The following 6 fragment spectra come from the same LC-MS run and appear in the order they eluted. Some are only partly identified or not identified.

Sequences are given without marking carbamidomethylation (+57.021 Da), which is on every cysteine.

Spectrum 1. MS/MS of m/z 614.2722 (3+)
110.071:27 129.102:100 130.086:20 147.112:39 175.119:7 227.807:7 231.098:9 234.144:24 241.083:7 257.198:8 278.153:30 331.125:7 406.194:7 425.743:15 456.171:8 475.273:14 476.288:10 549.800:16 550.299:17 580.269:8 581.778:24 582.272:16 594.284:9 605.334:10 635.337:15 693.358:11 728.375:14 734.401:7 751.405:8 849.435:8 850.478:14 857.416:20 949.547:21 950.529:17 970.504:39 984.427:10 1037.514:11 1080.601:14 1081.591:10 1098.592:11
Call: EENTSNESTDVTKGDSK
Match confidence: probable, 90%
Modified residues: none | Error: -1.2 ppm | Intensity explained: 39% | Source protein: Histone acetyltransferase p300 (Ep300, B2RWS6) | Residues: 1529-1545 | Organism: Mus musculus | Observed mass: 1839.795 Da
Peak assignments: y1-H2O 129.10, y1-NH3 130.09, y1 147.11, a2 231.10, y2 234.14, b2-H2O 241.08, SNE internal 331.13, y4 406.19, b4-H2O 456.17, y6 635.34, y7 734.40, y8 849.44, y10 1037.51
Apparently also in the isolation window: KKIEHDVVMK/2 at m/z 613.85, with b2 257.20, y2 278.15, y4 476.29, y6 728.38, b6 751.41, b7 850.48, y7 857.42, b8 949.55, y8 970.50, y9 1098.59

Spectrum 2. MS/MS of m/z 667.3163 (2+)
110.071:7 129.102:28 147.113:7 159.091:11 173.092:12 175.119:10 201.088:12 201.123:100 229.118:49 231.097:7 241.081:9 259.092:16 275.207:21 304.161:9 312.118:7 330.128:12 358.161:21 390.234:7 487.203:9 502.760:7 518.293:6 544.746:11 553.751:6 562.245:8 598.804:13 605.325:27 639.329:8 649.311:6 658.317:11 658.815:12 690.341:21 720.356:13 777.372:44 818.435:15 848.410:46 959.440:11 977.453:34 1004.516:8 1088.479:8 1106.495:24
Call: EAEWKKEEER
Match confidence: probable, 90%
Modified residues: none | Error: -9.7 ppm | Intensity explained: 22% | Source protein: DDRGK domain-containing protein 1 (Ddrgk1, Q80WW9) | Residues: 154-163 | Organism: Mus musculus | Observed mass: 1332.618 Da
Peak assignments: Imm-W 159.09, a2 173.09, y1 175.12, b2 201.09, y2 304.16, b3-H2O 312.12, b3 330.13, y7++ 502.76, y4 562.25, precursor-H2O++ 658.32, precursor-NH3++ 658.82, y5 690.34, y6 818.44, y7 1004.52

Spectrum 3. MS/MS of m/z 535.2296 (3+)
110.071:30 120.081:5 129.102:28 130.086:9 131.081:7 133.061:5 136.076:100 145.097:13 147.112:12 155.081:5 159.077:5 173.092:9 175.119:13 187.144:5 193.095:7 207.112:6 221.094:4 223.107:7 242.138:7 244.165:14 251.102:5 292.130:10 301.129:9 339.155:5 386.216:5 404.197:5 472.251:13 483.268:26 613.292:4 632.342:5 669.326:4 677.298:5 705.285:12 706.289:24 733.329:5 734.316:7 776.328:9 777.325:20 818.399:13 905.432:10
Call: EAGSEAESSSADPGPGR
Match confidence: probable, 90%
Modified residues: none | Error: -5.5 ppm | Intensity explained: 13% | Source protein: Ribosomal RNA processing protein 1 homolog A (Rrp1, P56183) | Residues: 431-447 | Organism: Mus musculus | Observed mass: 1602.667 Da
Peak assignments: a2 173.09, y1 175.12, y5++ 242.14, y4 386.22, y5 483.27, y7 669.33

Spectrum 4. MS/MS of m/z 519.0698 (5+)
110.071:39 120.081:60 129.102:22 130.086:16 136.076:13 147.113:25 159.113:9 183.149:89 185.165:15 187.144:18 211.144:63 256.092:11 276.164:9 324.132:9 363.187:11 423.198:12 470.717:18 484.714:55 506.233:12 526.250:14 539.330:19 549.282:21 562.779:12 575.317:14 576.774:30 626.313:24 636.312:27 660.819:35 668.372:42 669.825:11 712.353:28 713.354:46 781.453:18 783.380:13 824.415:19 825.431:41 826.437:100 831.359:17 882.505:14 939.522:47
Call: FSTHESAAHAIVSVNGTTIEGHVVK
Match confidence: probable, 90%
Modified residues: none | Error: -0.5 ppm | Intensity explained: 41% | Source protein: Nucleolysin TIAR (Tial1, P70318) | Residues: 264-288 | Organism: Mus musculus | Observed mass: 2590.313 Da
Peak assignments: Imm-H 110.07, Imm-F 120.08, y1-H2O 129.10, y1-NH3 130.09, y1 147.11, EGH internal 324.13, EGHV internal 423.20, b9++ 484.71, y5 539.33, b11++ 576.77, b12++ 626.31, b13-H2O++ 660.82, y6 668.37, b13++ 669.83, y7 781.45, b8 831.36, y8 882.51

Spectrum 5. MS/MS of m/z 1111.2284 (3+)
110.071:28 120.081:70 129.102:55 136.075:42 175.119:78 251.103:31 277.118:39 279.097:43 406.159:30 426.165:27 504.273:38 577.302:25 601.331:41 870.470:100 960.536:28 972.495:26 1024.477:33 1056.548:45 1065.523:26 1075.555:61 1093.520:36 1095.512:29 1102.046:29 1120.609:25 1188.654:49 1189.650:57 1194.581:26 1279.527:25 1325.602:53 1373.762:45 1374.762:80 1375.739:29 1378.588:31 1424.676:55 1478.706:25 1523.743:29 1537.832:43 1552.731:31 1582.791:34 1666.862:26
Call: HSTPSLLEAALTQEVATPDSQVWPTAPDITR
Match confidence: uncertain, 60%
Observed mass: 3330.663 Da
Peak assignments: Imm-H 110.07, y1 175.12, y4 504.27, y5 601.33, y8 870.47, b19-H2O++ 972.50, y9 1056.55, b11 1120.61, y14 1582.79

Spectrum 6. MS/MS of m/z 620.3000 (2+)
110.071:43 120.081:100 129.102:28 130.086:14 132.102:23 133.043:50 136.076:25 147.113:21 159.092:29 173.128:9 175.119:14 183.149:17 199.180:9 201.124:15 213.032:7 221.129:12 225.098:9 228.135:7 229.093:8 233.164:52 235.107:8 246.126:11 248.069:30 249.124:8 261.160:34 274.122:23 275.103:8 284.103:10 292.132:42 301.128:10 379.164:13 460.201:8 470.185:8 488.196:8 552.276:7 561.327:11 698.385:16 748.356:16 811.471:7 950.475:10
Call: FLLDSDGLSCL
Match confidence: secure, 99%
Modified residues: only the fixed ones | Error: +0.1 ppm | Intensity explained: 45% | Source protein: Large ribosomal subunit protein mL46 (Mrpl46, Q9EQI8) | Residues: 273-283 | Organism: Mus musculus | Observed mass: 1238.585 Da
Peak assignments: Imm-F 120.08, y1 132.10, Imm-C(cam) 133.04, a2 233.16, b2 261.16, y2-H2O 274.12, y2 292.13, y3 379.16, b7 748.36

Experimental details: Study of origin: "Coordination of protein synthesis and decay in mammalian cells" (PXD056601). Sample origin: Mus musculus. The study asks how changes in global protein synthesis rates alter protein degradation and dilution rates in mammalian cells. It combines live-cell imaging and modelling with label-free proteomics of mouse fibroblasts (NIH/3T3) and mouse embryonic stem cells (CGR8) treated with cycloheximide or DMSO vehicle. FASP digestion (TCEP reduction, iodoacetamide alkylation, trypsin/LysC), C18 StageTip desalting; nanoLC on 50 cm C18 column, 150 min gradient, Orbitrap Exploris 480, data-dependent HCD acquisition, label-free quantification. enzyme=trypsin. Acquisition details: instrument Orbitrap Exploris 480, fragmentation HCD.